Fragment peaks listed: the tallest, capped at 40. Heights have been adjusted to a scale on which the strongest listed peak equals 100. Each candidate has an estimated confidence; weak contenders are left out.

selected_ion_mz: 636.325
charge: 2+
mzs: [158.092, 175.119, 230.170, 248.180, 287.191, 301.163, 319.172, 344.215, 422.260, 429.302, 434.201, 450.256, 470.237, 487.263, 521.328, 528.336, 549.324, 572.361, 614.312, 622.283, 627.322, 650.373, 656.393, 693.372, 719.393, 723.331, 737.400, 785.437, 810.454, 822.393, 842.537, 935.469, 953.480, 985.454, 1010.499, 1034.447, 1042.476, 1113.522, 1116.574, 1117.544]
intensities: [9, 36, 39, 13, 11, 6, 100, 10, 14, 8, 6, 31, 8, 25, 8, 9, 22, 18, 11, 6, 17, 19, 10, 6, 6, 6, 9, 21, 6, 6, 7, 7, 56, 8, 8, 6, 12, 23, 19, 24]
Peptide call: [TMT6plex]-GYVTSTDGSR, probability 99%
Monoisotopic mass: 1270.6356 Da | Share of listed intensity explained: 65% | Protein match: Fibrillin-2 (FBN2, A0A8C0P4U2) | Protein's organism: Canis lupus | Order taken from the database: none
Explained peaks: 175.12 -> y1 +R | 319.17 -> y3 +GS | 434.20 -> y4 +D | 622.28 -> y6 +ST | 723.33 -> y7 +T | 822.39 -> y8 +V | 985.45 -> y9 +Y | 287.19 -> b1 +[TMT6plex]-G | 450.26 -> b2 +Y | 549.32 -> b3 +V | 650.37 -> b4 +T | 737.40 -> b5 +S | 953.48 -> b7 +TD | 1010.50 -> b8 +G | 158.09 -> y1-NH3 | 301.16 -> y3-H2O | 719.39 -> b5-H2O | 935.47 -> b7-H2O | 422.26 -> a2 | 521.33 -> a3 | 627.32 -> precursor-H2O^2 | 230.17 -> whole tag

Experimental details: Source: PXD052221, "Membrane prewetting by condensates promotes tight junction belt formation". The analysed material came from Canis lupus familiaris. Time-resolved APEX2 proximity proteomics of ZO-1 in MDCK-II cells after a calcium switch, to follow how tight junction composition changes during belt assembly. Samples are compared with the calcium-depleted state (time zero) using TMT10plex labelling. The sample: strain: MDCK-II. Proteolytic enzyme: trypsin. The peptides were measured on Orbitrap Fusion Lumos.